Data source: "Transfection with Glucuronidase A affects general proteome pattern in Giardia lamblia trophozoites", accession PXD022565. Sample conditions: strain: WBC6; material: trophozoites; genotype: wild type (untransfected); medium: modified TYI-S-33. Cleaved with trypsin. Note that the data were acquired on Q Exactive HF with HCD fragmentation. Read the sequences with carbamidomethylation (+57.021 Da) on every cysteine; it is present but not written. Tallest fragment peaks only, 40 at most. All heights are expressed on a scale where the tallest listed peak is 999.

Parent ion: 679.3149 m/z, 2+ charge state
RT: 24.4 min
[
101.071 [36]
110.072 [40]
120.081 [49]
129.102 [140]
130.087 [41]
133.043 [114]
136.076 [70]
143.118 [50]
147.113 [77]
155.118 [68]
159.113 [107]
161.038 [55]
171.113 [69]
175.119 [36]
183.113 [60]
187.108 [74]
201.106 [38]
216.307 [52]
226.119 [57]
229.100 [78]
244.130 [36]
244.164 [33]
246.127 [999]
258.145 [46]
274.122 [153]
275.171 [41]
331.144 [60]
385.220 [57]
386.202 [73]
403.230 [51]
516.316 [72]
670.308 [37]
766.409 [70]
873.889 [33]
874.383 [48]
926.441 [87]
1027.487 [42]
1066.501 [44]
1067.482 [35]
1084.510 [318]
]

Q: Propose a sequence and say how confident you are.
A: CIGTCSYLQQK [0.99]

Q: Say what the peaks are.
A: 246.127 [a2+] | 1084.510 [y9+] | 274.122 [b2+] | 129.102 [y1-H2O+] | 133.043 [a1+] | 926.441 [y7+] | 147.113 [y1+] | 386.202 [y3-NH3+] | 516.316 [y4+] | 136.076 [Imm-Y] | 766.409 [y6+] | 171.113 [internal-IG] | 331.144 [b3+] | 385.220 [y3-H2O+] | 403.230 [y3+] | 143.118 [internal-IG-CO] | 258.145 [y2-NH3+] | 1066.501 [y9-H2O+] | 1027.487 [y8+] | 275.171 [y2+] | 130.087 [y1-NH3+] | 670.308 [prec-H2O++] | 101.071 [Imm-Q] | 1067.482 [y9-NH3+]

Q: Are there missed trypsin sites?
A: The peptide contains none.